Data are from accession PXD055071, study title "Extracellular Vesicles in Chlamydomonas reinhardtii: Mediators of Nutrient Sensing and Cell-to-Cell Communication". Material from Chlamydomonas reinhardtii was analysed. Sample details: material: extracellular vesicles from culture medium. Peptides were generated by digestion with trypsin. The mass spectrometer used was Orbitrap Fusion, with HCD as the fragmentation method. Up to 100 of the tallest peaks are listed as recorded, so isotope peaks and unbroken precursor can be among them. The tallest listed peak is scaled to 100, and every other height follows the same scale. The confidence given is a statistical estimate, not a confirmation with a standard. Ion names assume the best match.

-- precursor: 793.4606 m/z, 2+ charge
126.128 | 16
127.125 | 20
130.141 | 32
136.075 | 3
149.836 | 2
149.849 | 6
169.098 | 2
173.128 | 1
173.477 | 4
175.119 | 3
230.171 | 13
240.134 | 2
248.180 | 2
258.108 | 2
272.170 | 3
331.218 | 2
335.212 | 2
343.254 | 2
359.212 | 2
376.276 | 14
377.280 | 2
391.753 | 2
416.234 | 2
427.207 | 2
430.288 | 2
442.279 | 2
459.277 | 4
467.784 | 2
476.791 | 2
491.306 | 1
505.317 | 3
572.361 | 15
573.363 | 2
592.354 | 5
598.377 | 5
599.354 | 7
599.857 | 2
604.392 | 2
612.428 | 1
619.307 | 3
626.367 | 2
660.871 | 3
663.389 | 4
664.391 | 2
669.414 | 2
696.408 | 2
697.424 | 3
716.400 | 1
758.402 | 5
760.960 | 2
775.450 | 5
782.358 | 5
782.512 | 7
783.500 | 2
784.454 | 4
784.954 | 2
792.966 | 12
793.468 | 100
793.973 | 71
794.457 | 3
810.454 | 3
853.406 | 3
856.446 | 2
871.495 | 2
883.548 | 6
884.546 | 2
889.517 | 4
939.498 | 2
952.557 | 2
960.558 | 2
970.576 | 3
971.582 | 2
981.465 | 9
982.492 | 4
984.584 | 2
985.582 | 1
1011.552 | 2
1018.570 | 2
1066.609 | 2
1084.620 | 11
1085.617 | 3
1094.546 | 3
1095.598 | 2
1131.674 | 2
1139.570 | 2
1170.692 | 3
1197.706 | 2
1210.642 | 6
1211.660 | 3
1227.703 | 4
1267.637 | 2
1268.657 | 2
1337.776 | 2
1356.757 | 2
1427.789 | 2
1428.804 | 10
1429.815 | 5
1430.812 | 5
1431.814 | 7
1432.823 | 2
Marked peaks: 376.276 = y(1), 491.306 = y(2), 604.392 = y(3), 889.517 = y(6), 960.558 = y(7), 1170.692 = y(9), 1227.703 = y(10), 359.212 = b(1), 416.234 = b(2), 626.367 = b(4), 1210.642 = b(10), 716.400 = y(4)-NH3, 871.495 = y(6)-H2O, 331.218 = a(1), 598.377 = a(4), 784.454 = p-H2O++, 793.468 = p++, 230.171 = whole tag, 126.128 = reporter ion, 127.125 = reporter ion, 130.141 = reporter ion, 377.280 = y(1) M+1, 784.954 = p-H2O++ M+1, 793.973 = p++ M+1
Call: [TMT6plex]-EGPLAGVELDK[TMT6plex]
Estimated confidence: 90%
Modifications: a TMT 6/10/11-plex tag on the N-terminus and a TMT 6/10/11-plex tag on K11 | Error: -3.9 ppm | Share of listed intensity explained: 55% | Backbone bonds with an ion: 7 of 10 | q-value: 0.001 | Protein's organism: Chlamydomonas reinhardtii | Observed mass: 1584.907 Da